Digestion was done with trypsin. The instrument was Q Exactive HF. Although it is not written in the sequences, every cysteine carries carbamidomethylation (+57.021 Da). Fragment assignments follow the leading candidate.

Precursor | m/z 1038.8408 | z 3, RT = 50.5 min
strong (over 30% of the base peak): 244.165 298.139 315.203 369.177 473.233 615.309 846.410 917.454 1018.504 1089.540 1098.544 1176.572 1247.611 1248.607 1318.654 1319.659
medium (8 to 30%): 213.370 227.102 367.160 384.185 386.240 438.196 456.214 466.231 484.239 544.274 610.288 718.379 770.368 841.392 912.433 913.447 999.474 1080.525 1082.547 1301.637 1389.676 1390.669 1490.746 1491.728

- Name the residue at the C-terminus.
  K = lysine.

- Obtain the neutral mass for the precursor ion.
  Subtract 1.00728 from the m/z and multiply the result by 3: 3113.501 Da.

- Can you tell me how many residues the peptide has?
  Length: 34 residues.

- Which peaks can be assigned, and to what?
  internal-PE: 227.10
y2: 244.17
internal-APE: 298.14
y3: 315.20
internal-AAPE: 369.18
y4: 386.24
b5-NH3: 456.21
b5: 473.23
internal-PEASV: 484.24
b6: 544.27
b7: 615.31
y8: 846.41
b10: 912.43
y9: 917.45
b11: 999.47
y10: 1018.50
b12-H2O: 1080.53
y11: 1089.54
b12: 1098.54
y12: 1176.57
y13: 1247.61
b14-H2O: 1248.61
y14: 1318.65
y14 iso1: 1319.66
y15: 1389.68
y15 iso1: 1390.67
y16: 1490.75

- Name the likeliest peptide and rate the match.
  AAKSDAAPEASVPAEASATAAASATAETTEAAPK
Conf.: 99%

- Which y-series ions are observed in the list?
  y2, y3, y4, y8, y9, y10, y11, y12, y13, y14, y15 and y16.

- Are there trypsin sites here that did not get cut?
  The sequence shows 1: after K3.

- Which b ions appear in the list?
  b5, b6, b7, b10, b11 and b12.